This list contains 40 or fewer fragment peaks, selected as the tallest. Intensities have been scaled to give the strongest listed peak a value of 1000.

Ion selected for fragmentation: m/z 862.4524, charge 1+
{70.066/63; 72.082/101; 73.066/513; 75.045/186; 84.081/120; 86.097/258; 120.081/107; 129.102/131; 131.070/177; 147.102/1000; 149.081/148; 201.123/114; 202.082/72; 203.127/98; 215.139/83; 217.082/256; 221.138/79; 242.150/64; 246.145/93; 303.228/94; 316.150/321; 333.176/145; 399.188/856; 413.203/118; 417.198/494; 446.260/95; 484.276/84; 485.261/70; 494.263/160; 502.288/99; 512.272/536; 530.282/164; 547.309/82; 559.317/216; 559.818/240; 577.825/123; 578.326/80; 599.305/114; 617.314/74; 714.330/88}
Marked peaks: 72.08 = Imm-V, 86.10 = Imm-L/I, 201.12 = int. VT, 202.08 = int. SN, 215.14 = int. TI, 217.08 = b2, 246.15 = y2, 316.15 = b3, 333.18 = y3, 399.19 = b4-H2O, 417.20 = b4, 446.26 = y4, 502.29 = a5, 512.27 = b5-H2O, 530.28 = b5, 547.31 = y5, 599.31 = b6-H2O, 617.31 = b6, 714.33 = b7-NH3
Top hit: SEVTISNL
Confidence in the match: 0.98
Elemental formula: C36H63N9O15 | Monoisotopic mass: 861.4444 Da | Mass error: +0.9 ppm | Intensity explained: 51% | Bond coverage: 5 of 7 | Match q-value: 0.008 | Source protein: HEAT repeat-containing protein 1 (HEATR1, Q9H583) | Position in protein: 550-557 | Taxon: Homo sapiens | Neutral mass: 861.445 Da

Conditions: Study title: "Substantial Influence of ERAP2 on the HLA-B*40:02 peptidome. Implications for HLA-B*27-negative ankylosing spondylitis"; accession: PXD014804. The sample under study is from Homo sapiens. No digest: the peptides were measured without adding a protease. Spectra were acquired by HCD fragmentation; the instrument was Q Exactive.